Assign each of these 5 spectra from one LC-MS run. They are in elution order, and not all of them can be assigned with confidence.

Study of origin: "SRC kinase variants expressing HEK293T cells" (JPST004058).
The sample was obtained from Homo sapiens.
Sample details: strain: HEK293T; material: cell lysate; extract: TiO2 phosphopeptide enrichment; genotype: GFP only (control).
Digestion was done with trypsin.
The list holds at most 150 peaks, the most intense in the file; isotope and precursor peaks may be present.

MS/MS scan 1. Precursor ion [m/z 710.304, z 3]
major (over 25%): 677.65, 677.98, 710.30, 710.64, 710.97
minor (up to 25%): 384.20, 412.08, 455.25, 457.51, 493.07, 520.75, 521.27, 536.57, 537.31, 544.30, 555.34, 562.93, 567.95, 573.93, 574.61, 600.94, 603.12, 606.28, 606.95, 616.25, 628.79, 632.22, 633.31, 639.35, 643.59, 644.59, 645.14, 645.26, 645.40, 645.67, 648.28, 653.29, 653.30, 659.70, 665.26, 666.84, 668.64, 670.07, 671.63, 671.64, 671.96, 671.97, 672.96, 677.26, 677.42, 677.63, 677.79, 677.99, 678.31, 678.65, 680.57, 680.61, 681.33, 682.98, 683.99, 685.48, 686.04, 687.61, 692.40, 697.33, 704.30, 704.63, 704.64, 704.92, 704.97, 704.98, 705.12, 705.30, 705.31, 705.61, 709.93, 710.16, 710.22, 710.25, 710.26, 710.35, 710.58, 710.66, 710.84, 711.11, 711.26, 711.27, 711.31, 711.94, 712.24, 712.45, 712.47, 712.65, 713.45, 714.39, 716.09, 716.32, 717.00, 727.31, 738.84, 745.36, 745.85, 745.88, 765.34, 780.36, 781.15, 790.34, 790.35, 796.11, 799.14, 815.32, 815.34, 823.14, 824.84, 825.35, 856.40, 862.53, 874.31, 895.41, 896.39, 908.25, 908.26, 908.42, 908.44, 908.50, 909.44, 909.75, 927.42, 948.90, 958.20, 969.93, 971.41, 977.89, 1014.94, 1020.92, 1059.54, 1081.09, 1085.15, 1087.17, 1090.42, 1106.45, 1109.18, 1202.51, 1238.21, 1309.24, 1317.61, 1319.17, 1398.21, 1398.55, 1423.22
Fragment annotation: 710.30 = parent(3+), 710.64 = parent(3+)+i, 677.65 = parent-H3PO4(3+), 710.97 = parent(3+)+2i, 677.98 = parent-H3PO4(3+)+i, 678.31 = parent-H3PO4(3+)+2i, 704.63 = parent-NH3(3+), 704.97 = parent-NH3(3+)+i, 520.75 = y(8)(2+), 678.65 = parent-H3PO4(3+)+3i, 705.30 = parent-NH3(3+)+2i, 704.30 = parent-H2O(3+), 745.36 = y(12)(2+), 874.31 = b(7), 653.29 = y(5), 977.89 = b(16)(2+), 948.90 = y(15)-NH3(2+), 704.98 = parent-H2O(3+)+2i, 1202.51 = b(10), 704.64 = parent-H2O(3+)+i, 908.42 = y(15)-H3PO4(2+), 692.40 = y(6)-H3PO4, 927.42 = y(7), 555.34 = y(5)-H3PO4, 790.35 = y(6)
Match: TNEQS[Phospho]PHSQIHHS[Phospho]TPIR
Reliability: 0.55
Other contenders: TNEQS[Phospho]PHSQIHHST[Phospho]PIR (confidence 0.35)
The fragments leave the site open.

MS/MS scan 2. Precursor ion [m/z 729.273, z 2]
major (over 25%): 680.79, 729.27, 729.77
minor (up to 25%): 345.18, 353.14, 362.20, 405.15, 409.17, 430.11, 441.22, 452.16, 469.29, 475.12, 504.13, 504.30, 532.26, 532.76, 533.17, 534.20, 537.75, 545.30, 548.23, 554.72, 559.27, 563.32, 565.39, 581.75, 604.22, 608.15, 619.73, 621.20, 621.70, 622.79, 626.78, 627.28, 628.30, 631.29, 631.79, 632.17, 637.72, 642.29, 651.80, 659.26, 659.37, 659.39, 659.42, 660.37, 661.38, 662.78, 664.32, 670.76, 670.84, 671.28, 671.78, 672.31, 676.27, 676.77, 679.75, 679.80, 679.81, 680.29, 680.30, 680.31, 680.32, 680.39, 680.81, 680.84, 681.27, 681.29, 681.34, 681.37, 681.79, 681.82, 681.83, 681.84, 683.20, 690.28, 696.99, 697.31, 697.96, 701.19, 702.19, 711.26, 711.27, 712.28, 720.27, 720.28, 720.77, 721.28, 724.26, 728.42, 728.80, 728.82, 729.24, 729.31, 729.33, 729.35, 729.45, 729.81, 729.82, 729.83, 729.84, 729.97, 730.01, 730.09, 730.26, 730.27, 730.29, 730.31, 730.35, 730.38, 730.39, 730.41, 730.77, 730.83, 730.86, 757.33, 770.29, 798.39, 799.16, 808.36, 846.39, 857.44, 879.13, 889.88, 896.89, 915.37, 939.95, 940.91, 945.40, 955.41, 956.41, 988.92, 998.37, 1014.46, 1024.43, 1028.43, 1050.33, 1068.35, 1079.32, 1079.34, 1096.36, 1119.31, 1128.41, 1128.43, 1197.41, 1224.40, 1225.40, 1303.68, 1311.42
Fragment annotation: 680.29 = parent-H3PO4(2+), 701.19 = b(6)-H3PO4, 659.37 = y(6), 660.37 = y(6)+i, 720.77 = parent-H2O(2+)+i, 1224.40 = b(10), 632.17 = b(5), 720.27 = parent-H2O(2+), 362.20 = y(3), 799.16 = b(6), 1024.43 = y(9)-H3PO4, 1079.32 = b(9)-NH3, 955.41 = y(8), 1225.40 = b(10)+i, 1311.42 = b(11), 808.36 = y(7)-H2O, 956.41 = y(8)+i, 534.20 = b(5)-H3PO4, 345.18 = y(3)-NH3, 702.19 = b(6)-H3PO4+i, 998.37 = b(9)-H3PO4, 405.15 = b(4)-H3PO4, 545.30 = y(5)-NH3, 857.44 = y(8)-H3PO4
Match: [Gln->pyro-Glu]-QSHS[Phospho]ES[Phospho]PSLQSK
Reliability: 0.50
Other contenders: [Gln->pyro-Glu]-QS[Phospho]HSES[Phospho]PSLQSK (confidence 0.45)
The fragments leave the site open.

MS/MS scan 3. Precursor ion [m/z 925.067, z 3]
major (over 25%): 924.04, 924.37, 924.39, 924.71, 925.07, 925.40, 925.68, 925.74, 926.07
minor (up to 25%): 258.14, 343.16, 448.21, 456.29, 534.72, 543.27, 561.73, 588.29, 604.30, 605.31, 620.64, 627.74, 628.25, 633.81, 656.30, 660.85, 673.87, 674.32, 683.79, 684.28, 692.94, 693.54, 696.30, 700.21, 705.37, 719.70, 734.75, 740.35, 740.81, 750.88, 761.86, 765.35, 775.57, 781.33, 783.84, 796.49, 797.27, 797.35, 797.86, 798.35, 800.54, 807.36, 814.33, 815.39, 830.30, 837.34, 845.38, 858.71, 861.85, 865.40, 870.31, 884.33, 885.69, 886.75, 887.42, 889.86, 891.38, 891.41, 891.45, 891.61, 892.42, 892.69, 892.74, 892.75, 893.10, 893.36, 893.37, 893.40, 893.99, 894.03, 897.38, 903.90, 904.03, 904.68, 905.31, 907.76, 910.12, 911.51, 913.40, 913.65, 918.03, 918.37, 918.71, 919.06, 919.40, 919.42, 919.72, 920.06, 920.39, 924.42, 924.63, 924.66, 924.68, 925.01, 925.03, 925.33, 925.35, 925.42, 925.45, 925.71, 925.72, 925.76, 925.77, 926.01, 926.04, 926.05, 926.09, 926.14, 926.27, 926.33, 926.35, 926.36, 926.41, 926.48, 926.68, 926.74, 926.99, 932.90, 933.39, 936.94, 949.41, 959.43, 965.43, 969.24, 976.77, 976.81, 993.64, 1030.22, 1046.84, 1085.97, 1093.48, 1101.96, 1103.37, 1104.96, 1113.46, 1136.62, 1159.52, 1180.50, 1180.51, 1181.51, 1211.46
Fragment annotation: 925.40 = parent(3+)+i, 925.07 = parent(3+), 919.40 = parent-NH3(3+), 797.35 = b(14)(2+), 683.79 = b(12)(2+), 891.41 = y(9), 448.21 = y(4), 740.81 = b(13)(2+), 889.86 = b(16)-NH3(2+), 1181.51 = y(12)+i, 936.94 = y(19)-H3PO4(2+), 919.06 = parent-H2O(3+), 933.39 = b(17)-H2O(2+)+i, 932.90 = b(17)-H2O(2+), 674.32 = b(6), 845.38 = y(17)-NH3(2+), 1180.51 = y(12), 656.30 = b(6)-H2O
Match: QTSNRSEPS[Phospho]GEINIDSSGETVGSGER
Reliability: 0.40
Other contenders: QTS[Phospho]NRSEPSGEINIDSSGETVGSGER (confidence 0.20); QTSNRS[Phospho]EPSGEINIDSSGETVGSGER (confidence 0.20); QT[Phospho]SNRSEPSGEINIDSSGETVGSGER (confidence 0.10)
The fragments leave the site open.

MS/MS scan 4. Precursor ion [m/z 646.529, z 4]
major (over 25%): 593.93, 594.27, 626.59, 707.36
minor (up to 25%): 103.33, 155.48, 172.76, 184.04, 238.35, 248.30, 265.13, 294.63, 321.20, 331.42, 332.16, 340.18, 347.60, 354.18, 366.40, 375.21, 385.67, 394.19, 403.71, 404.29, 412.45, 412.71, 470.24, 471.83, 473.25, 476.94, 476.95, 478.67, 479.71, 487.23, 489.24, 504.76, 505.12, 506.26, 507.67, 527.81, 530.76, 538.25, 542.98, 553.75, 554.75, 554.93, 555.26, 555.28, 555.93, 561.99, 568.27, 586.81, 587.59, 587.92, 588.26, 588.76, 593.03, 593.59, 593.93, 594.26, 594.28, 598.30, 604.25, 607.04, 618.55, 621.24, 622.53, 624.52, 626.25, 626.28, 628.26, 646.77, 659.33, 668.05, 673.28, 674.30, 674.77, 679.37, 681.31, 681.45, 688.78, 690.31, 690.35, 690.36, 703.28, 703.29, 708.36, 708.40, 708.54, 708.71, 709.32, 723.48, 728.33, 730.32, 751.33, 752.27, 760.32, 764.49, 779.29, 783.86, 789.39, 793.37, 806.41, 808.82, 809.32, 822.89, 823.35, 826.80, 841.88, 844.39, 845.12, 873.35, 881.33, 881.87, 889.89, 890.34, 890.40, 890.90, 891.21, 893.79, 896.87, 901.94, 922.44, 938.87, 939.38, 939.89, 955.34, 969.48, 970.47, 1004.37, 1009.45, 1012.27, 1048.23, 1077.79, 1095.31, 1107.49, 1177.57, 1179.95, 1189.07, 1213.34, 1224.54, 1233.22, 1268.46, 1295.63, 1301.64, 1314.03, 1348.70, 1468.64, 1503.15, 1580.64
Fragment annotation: 707.36 = b(6), 708.36 = b(6)+i, 703.28 = y(13)-H3PO4(2+), 626.25 = y(16)(3+), 938.87 = y(16)(2+), 504.76 = y(10)-H3PO4(2+), 412.71 = y(8)-H3PO4(2+), 752.27 = y(13)(2+), 939.38 = y(16)(2+)+i, 939.89 = y(16)(2+)+2i, 889.89 = y(16)-H3PO4(2+), 553.75 = y(10)(2+), 890.34 = y(15)(2+), 598.30 = b(10)(2+), 730.32 = b(12)-H2O(2+), 808.82 = y(14)(2+), 809.32 = y(14)(2+)+i, 881.33 = y(15)-H2O(2+), 394.19 = b(7)-NH3(2+), 1009.45 = y(9), 594.28 = b(5), 1177.57 = b(10)-H2O, 679.37 = a(6), 354.18 = b(6)(2+), 690.31 = b(12)-H3PO4(2+)
Match: RHQDGLPYIDDS[Phospho]PSSS[Phospho]PHLSSK
Reliability: 0.55
Other contenders: RHQDGLPYIDDS[Phospho]PSSSPHLSS[Phospho]K (confidence 0.10); RHQDGLPYIDDS[Phospho]PSSSPHLS[Phospho]SK (confidence 0.10); RHQDGLPYIDDS[Phospho]PSS[Phospho]SPHLSSK (confidence 0.10)
The fragments leave the site open.

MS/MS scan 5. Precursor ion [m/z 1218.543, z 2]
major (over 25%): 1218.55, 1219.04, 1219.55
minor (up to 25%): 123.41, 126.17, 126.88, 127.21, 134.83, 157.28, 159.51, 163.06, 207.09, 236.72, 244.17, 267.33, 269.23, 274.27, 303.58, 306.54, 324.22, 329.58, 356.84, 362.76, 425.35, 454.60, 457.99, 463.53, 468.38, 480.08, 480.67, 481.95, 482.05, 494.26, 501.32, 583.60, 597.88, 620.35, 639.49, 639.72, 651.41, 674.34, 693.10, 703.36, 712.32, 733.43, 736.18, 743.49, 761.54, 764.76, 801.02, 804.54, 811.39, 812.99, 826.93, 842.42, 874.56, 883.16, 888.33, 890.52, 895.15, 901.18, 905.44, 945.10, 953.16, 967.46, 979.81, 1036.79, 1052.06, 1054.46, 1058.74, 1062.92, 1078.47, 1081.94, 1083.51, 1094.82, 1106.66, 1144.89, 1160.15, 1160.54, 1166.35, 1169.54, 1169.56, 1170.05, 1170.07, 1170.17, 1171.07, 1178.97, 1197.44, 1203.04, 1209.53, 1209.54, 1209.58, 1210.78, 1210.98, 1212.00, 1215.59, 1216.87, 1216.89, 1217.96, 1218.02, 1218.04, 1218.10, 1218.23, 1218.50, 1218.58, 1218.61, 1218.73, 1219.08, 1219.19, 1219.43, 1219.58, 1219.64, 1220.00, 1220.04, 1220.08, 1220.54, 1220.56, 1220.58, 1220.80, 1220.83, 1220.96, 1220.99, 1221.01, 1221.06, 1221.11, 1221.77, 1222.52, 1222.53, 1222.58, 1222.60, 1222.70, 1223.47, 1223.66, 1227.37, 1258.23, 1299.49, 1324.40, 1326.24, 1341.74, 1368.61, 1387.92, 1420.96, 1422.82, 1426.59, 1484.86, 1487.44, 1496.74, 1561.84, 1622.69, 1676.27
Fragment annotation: 1218.55 = parent(2+), 1169.56 = parent-H3PO4(2+), 244.17 = y(2), 1170.05 = parent-H3PO4(2+)+i, 811.39 = b(7), 967.46 = b(9), 703.36 = y(7), 712.32 = b(6), 1209.54 = parent-H2O(2+)
Match: [Gln->pyro-Glu]-QKEDVEVVGGS[Phospho]DGEGAIGLSSDPK
Reliability: 0.45
Other contenders: PY[Phospho]AC[Carbamidomethyl]QIPGC[Carbamidomethyl]SKRYTDPSSLR (confidence 0.20)